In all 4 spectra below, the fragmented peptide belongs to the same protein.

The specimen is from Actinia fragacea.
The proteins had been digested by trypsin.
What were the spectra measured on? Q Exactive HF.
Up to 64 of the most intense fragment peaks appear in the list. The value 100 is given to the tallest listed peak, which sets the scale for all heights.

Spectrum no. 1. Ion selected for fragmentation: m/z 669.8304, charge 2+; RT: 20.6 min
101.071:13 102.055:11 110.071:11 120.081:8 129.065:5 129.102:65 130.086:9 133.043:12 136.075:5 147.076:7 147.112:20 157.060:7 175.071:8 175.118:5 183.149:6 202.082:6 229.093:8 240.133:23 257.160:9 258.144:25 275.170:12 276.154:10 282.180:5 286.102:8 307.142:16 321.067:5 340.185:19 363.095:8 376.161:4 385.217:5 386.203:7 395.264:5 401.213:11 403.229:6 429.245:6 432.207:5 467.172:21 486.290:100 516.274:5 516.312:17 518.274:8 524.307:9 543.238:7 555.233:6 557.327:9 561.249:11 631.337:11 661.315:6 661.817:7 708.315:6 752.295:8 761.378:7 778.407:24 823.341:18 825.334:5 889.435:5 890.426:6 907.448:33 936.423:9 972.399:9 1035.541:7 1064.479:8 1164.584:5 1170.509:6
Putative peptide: SSEKEFDLQQK
Reliability: 99%
Other contenders: none found
Marked peaks:
101.071	immonium Q
102.055	immonium E
120.081	immonium F
129.102	y1-H2O
130.086	y1-NH3
147.076	a2
147.112	y1
157.060	b2-H2O
175.071	b2
257.160	y2-H2O
258.144	y2-NH3
275.170	y2
286.102	b3-H2O
385.217	y3-H2O
386.203	y3-NH3
403.229	y3
432.207	b4
516.312	y4
518.274	y8++
543.238	b5-H2O
561.249	b5
631.337	y5
661.315	prec-NH3++
661.817	prec-NH3++ M+1
708.315	b6
761.378	y6-NH3
778.407	y6
823.341	b7
889.435	y7-H2O
890.426	y7-NH3
907.448	y7
936.423	b8
1035.541	y8
1064.479	b9
1164.584	y9

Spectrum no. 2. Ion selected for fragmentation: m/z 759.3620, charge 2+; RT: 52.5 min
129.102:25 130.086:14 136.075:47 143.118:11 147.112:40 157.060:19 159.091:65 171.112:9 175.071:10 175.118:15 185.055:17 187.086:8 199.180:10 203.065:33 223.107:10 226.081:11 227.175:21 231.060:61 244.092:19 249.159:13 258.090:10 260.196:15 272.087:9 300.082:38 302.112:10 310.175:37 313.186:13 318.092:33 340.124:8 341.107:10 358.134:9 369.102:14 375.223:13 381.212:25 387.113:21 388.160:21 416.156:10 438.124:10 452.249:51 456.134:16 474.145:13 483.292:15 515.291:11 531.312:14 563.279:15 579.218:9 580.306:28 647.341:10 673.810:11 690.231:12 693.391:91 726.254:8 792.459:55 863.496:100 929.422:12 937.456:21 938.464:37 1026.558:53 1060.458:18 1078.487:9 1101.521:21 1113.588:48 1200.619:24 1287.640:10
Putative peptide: DDSSSYAVLQAAYK
Reliability: 99%
Other contenders: none found
Marked peaks:
129.102	y1-H2O
130.086	y1-NH3
136.075	immonium Y
143.118	int(AV-CO)
147.112	y1
157.060	int(SS-H2O)
171.112	int(AV)
175.071	int(SS)
203.065	a2
231.060	b2
300.082	b3-H2O
310.175	y2
313.186	int(LQA)
318.092	b3
381.212	y3
387.113	b4-H2O
452.249	y4
474.145	b5-H2O
563.279	y5-NH3
580.306	y5
693.391	y6
726.254	b7
792.459	y7
863.496	y8
1026.558	y9
1113.588	y10
1200.619	y11

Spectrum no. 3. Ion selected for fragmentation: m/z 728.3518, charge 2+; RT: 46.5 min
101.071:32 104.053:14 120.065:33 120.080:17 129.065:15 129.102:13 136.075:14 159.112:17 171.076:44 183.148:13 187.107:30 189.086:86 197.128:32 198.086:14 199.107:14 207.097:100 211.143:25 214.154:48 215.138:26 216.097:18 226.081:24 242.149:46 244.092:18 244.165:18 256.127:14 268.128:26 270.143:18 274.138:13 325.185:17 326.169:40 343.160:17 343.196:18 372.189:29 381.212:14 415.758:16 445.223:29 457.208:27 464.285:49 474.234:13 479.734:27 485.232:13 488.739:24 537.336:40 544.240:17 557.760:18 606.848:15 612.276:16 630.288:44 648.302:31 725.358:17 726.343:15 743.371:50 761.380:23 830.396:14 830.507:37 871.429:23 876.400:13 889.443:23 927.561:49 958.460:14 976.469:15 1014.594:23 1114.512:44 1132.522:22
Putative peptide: QLTMSSIQSSSVST
Reliability: 99%
Other contenders: none found
Marked peaks:
101.071	a1
104.053	immonium M
120.065	y1
159.112	int(SV-CO)
187.107	int(SV)
189.086	y2-H2O
197.128	int(LT-H2O)
198.086	int(QS-H2O)
207.097	y2
214.154	a2
215.138	int(LT)
216.097	int(QS)
242.149	b2
256.127	int(SSV-H2O)
274.138	int(SSV)
325.185	b3-H2O
326.169	b3-NH3
343.196	b3
457.208	b4-NH3
474.234	b4
544.240	b5-NH3
630.288	b6-H2O
648.302	b6
743.371	b7-H2O
761.380	b7
871.429	b8-H2O
889.443	b8
958.460	b9-H2O
976.469	b9
1132.522	b11-H2O

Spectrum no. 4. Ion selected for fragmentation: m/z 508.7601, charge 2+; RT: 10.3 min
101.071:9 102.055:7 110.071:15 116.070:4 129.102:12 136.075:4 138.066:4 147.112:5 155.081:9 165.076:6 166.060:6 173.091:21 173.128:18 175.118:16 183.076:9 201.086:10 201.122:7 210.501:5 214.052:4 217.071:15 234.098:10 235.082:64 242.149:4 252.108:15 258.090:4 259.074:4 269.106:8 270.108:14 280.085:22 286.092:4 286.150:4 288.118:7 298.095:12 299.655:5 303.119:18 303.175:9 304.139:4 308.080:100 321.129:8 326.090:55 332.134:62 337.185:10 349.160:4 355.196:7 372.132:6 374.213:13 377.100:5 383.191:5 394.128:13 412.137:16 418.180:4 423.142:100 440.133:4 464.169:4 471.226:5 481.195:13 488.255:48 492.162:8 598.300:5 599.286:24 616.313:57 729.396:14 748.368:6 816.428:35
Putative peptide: EASLQNAQR
Reliability: 99%
Other contenders: none found
Marked peaks:
101.071	immonium Q
102.055	a1
173.091	a2
175.118	y1
183.076	b2-H2O
201.086	b2
270.108	b3-H2O
286.150	y2-NH3
288.118	b3
303.175	y2
374.213	y3
383.191	b4-H2O
471.226	y4-NH3
488.255	y4
599.286	y5-NH3
616.313	y5
729.396	y6
816.428	y7

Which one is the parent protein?
Major antigen-like (LOC116302485, A0A6P8ILG1, Actinia tenebrosa).